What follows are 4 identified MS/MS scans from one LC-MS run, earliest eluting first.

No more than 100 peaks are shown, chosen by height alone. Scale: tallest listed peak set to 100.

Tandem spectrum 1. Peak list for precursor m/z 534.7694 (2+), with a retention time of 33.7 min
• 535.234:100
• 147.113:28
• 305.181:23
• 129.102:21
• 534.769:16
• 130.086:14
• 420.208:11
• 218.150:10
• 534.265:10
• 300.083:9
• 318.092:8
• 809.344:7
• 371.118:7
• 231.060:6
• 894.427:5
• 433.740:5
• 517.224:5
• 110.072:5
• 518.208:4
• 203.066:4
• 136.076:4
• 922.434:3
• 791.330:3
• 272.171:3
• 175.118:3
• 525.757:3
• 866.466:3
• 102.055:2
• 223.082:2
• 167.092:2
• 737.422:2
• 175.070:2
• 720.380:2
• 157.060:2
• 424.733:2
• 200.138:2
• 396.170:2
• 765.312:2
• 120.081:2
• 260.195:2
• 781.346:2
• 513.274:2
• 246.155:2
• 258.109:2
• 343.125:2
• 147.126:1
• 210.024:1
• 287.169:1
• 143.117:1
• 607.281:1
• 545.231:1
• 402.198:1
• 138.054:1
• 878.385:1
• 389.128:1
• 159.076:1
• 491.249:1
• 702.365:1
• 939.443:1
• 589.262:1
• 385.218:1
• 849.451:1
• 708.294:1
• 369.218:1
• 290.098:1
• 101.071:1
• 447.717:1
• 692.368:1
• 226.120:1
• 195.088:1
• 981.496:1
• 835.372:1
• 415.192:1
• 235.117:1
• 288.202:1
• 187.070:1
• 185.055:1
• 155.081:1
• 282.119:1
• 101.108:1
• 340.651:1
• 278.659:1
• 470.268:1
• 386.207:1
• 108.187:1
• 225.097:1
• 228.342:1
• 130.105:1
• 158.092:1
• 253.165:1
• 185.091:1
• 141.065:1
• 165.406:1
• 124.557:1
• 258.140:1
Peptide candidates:
1. SDEGRYTIK, 99%
Chemical formula: C45H73N13O17; Mass error: -0.5 ppm; Bond coverage: 8 of 8; Protein match: Myosin-binding protein C, fast-type (Mybpc2, Q5XKE0); Residues: 606-614; Observed mass: 1067.524 Da
Annotated peaks: Imm-K at 101.108, Imm-E at 102.055, y1-H2O at 129.102, y1-NH3 at 130.086, y1-H2O isotope at 130.105, Imm-Y at 136.076, y1 at 147.113, a2 at 175.070, b2-H2O at 185.055, b2 at 203.066, y2 at 260.195, y6 2+ at 369.218, b4-H2O at 371.118, b4 at 389.128, b7-H2O 2+ at 396.170, y7-H2O 2+ at 424.733, y7 2+ at 433.740, y8 2+ at 491.249, parent-H2O 2+ at 525.757, parent 2+ at 534.769, b5 at 545.231, b6 at 708.294, y6 at 737.422, a7 at 781.346, b7-H2O at 791.330, b7 at 809.344, y7-NH3 at 849.451, y7 at 866.466, a8 at 894.427, b8 at 922.434, y8 at 981.496

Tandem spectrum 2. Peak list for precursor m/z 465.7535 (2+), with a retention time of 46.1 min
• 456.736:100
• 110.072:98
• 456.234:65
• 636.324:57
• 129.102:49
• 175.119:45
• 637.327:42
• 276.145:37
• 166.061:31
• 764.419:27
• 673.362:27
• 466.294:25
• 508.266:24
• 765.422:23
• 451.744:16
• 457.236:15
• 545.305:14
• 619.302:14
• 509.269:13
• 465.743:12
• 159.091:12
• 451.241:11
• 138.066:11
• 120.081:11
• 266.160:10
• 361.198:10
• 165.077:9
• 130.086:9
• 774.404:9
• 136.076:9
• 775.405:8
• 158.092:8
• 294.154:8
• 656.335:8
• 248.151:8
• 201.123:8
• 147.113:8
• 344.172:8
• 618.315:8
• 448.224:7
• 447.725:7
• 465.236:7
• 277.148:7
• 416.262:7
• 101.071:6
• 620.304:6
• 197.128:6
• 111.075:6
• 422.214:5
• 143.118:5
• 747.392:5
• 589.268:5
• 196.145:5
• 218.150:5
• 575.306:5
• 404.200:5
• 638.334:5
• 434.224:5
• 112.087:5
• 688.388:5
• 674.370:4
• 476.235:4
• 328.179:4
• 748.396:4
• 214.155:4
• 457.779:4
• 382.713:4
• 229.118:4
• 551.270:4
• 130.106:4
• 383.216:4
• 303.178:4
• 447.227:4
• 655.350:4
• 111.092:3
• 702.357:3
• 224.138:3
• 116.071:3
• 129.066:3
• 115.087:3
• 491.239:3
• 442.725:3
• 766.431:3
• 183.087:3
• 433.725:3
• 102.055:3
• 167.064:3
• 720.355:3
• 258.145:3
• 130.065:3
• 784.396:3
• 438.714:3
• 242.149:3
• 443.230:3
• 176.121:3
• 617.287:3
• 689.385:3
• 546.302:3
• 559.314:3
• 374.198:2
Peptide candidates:
1. SGIQELQR, 90%
Chemical formula: C38H67N13O14; Mass error: -0.6 ppm; Bond coverage: 5 of 7; Protein match: Myeloid leukemia factor 1 (Mlf1, Q9QWV4); Residues: 84-91; Observed mass: 929.492 Da
Annotated peaks: Imm-Q at 101.071, Imm-E at 102.055, Imm-R-NH3 at 112.087, y1-NH3 at 158.092, y1 at 175.119, y1 isotope at 176.121, b3 at 258.145, y2 at 303.178, y5-H2O 2+ at 328.179, y3 at 416.262, y4 at 545.305, y5-H2O at 655.350, y5-NH3 at 656.335, y5 at 673.362, y5 isotope at 674.370

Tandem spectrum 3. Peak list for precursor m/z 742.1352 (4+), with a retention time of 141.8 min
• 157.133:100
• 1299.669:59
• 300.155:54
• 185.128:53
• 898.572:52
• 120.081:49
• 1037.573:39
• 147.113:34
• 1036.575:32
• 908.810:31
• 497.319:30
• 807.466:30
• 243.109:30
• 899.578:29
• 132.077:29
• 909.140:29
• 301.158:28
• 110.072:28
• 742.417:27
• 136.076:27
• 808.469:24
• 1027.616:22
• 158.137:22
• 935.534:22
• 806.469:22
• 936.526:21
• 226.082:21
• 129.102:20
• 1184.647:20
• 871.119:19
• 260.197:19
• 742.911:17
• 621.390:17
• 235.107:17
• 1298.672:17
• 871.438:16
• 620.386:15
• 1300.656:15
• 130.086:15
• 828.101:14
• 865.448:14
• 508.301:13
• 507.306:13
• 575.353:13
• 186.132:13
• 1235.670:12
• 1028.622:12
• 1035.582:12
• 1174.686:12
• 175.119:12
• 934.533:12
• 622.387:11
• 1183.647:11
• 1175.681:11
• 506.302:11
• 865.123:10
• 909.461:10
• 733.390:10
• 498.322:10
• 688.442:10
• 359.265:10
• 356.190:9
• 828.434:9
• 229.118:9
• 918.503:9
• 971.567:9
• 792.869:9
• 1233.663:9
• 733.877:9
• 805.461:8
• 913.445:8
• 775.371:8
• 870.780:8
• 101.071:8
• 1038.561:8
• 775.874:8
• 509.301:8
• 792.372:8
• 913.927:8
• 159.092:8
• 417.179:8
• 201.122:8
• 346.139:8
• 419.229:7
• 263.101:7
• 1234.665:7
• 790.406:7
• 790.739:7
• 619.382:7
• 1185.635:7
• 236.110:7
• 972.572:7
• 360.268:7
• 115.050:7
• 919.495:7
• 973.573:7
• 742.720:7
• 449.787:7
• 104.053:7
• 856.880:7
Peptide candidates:
1. NQLEIQNLREDWDHFEPLLSSLLR, 90%
Chemical formula: C132H205N37O41; Mass error: +0.8 ppm; Bond coverage: 8 of 23; Protein match: Pyruvate dehydrogenase phosphatase regulatory subunit, mitochondrial (Pdpr, Q7TSQ8); Residues: 317-340; Observed mass: 2964.512 Da
Annotated peaks: Imm-Q at 101.071, Imm-H at 110.072, Imm-F at 120.081, Imm-W at 159.092, y1 at 175.119, b2-NH3 at 226.082, b2 at 243.109, b3 at 356.190, y8 2+ at 449.787, y5 at 575.353, y6 at 688.442, y21 3+ at 870.780, y21 3+ isotope at 871.119, y8 at 898.572, y8 isotope at 899.578, y9 at 1027.616, y9 isotope at 1028.622, y10 at 1174.686, y10 isotope at 1175.681
Further peaks fit a co-eluting peptide: ALDFTQWLM[Oxidation]VLK (2+, m/z 740.90): y1 at 147.113, b2 at 185.128, y2 at 260.197, b3 at 300.155, y3 at 359.265, y4 at 506.302, y5 at 619.382, y6 at 805.461

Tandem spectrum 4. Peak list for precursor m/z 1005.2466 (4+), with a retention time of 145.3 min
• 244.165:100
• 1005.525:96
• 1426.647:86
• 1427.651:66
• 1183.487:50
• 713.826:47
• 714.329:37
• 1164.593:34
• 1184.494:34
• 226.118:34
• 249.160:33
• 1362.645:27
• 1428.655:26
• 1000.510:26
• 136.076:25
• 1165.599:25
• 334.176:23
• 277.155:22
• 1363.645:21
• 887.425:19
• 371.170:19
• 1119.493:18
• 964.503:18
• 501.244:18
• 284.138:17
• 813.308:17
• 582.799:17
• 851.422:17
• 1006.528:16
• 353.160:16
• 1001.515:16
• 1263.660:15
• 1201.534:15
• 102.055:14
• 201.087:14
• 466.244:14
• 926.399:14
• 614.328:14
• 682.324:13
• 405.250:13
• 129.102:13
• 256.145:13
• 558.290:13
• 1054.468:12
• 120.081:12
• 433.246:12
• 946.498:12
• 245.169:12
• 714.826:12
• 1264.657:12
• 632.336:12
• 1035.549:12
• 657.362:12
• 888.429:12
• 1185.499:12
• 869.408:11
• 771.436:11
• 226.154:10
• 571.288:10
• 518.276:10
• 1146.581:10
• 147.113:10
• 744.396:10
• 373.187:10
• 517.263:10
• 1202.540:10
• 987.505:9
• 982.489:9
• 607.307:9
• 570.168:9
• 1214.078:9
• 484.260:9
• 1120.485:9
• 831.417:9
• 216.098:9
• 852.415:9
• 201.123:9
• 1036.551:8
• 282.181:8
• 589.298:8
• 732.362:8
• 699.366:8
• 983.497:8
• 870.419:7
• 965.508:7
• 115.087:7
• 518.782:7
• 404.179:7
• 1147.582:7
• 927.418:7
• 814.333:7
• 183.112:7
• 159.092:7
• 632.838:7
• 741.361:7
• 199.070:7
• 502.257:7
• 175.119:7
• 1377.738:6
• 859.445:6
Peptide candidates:
1. YLGVSSPFLAEVLSEPWSLSTSQIPQFQIC[Carbamidomethyl]M[Oxidation]FDPK, 99%
Chemical formula: C185H277N41O55S2; Mass error: -0.2 ppm; Bond coverage: 15 of 34; Protein match: Carnitine O-palmitoyltransferase 1, muscle isoform (Cpt1b, Q924X2); Residues: 666-700; Observed mass: 4016.957 Da
Annotated peaks: Imm-E at 102.055, Imm-F at 120.081, y1-H2O at 129.102, Imm-Y at 136.076, y1 at 147.113, Imm-W at 159.092, internal LS-H2O at 183.112, internal AE at 201.087, internal LS at 201.123, internal SQ at 216.098, internal PQ at 226.118, y2-H2O at 226.154, y2 at 244.165, y2 isotope at 245.169, a2 at 249.160, internal PW-CO at 256.145, b2 at 277.155, internal PW at 284.138, b3 at 334.176, internal PWS-H2O at 353.160, internal PWS at 371.170, internal PQF at 373.187, internal STSQ at 404.179, a4 at 405.250, b4 at 433.246, internal PQFQ at 501.244, internal PFLAE at 558.290, internal C[Carbamidomethyl]M[Oxidation]FD at 570.168, internal PWSLS at 571.288, b6-H2O at 589.298, b6 at 607.307, internal PQFQI at 614.328, internal PFLAEV at 657.362, y11 2+ at 713.826, y11 2+ isotope at 714.329, y11 2+ 2nd isotope at 714.826, b8 at 851.422, y14-NH3 2+ at 869.408, y7 at 926.399, b9-H2O at 946.498, b9 at 964.503, b9 isotope at 965.508, b10 at 1035.549, b10 isotope at 1036.551, y8 at 1054.468, b11-H2O at 1146.581, b11-H2O isotope at 1147.582, b11 at 1164.593, b11 isotope at 1165.599, y9 at 1201.534, y9 isotope at 1202.540, b12 at 1263.660, b12 isotope at 1264.657, y11-CH4SO at 1362.645, y11-CH4SO isotope at 1363.645, y11 at 1426.647, y11 isotope at 1427.651, y11 2nd isotope at 1428.655

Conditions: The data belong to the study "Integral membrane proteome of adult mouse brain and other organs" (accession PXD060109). The specimen is from Mus musculus. Sample details: genotype: wild type; material: skeletal muscle; extract: integral membrane fraction (carbonate-extracted); time: adult. The protein sample was treated with trypsin for digestion.